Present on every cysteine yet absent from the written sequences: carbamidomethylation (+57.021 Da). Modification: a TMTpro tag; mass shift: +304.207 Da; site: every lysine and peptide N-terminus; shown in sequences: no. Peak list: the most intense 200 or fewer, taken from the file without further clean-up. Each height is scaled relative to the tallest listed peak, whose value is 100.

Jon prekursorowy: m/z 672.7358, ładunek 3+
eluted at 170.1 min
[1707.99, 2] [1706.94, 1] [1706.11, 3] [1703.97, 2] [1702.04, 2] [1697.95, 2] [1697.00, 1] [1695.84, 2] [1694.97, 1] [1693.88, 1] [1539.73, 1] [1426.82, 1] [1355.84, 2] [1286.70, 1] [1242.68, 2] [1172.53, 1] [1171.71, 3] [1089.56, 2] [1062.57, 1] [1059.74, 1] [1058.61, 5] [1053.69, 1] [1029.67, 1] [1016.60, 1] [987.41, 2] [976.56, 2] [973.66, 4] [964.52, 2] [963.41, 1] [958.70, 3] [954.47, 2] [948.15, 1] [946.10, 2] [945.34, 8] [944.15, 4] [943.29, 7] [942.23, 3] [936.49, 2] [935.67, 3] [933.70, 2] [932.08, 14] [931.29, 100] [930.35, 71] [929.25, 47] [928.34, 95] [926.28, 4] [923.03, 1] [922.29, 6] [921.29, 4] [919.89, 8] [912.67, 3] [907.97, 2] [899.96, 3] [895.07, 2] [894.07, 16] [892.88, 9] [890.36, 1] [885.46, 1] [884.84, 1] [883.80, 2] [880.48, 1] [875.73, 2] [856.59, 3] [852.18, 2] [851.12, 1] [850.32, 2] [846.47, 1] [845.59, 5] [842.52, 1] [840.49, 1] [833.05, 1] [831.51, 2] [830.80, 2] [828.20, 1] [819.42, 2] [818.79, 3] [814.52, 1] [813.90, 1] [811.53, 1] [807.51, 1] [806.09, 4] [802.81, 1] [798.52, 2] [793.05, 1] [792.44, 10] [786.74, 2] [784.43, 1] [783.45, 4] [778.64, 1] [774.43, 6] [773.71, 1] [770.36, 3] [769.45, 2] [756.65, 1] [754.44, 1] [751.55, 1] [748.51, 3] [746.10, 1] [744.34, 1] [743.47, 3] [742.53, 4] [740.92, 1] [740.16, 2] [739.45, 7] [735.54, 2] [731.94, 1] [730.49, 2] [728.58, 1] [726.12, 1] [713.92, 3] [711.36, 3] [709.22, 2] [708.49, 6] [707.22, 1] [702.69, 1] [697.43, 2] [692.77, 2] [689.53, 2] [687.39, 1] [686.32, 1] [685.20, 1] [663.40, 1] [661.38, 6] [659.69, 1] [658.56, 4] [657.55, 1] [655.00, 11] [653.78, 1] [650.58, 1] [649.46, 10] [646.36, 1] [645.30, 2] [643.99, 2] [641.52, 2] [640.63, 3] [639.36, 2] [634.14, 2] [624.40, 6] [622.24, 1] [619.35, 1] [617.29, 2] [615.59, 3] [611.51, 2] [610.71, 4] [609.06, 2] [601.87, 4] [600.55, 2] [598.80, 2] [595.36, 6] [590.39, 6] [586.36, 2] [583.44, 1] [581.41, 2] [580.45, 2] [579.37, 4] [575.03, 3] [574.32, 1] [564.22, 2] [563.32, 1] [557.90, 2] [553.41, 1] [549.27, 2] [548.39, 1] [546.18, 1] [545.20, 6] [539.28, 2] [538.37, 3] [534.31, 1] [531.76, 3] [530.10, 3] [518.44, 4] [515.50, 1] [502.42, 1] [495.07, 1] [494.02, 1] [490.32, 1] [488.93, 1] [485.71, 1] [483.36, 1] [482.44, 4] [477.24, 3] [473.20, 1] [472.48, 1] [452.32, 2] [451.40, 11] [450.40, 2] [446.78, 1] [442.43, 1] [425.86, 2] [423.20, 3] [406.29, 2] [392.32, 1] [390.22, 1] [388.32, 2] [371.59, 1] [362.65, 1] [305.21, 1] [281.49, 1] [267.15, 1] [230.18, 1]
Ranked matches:
- TALALAIAQELGSK with a sodium ion in place of a proton (+21.982 Da); the site is not settled: weak
Ions assigned: y(1) = 451.40, y(1) M+1 = 452.32, b(2) = 477.24, y(2) = 538.37, b(9)^2+ = 579.37, b(3) = 590.39, y(3) = 595.36, b(10)^2+ = 655.00, b(4) = 661.38, y(4) = 708.49, y(11)^2+ = 713.92, b(13)^2+ = 783.45, y(13)^2+ = 806.09, b(6) = 845.59, b(6) M+1 = 846.47, b(7) = 958.70, y(7) = 1058.61, y(7) M+1 = 1059.74, y(8) = 1171.71, y(8) M+1 = 1172.53

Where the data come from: The sample comes from Homo sapiens. The sample: strain: HEK293T; material: cell lysate, soluble fraction after heating; treatment: thermal gradient 42-62 °C (PISA); fraction: 3. Protein cleavage by trypsin. Acquired on Orbitrap Eclipse with CID. The fragment scans are low resolution (about ±0.5 m/z).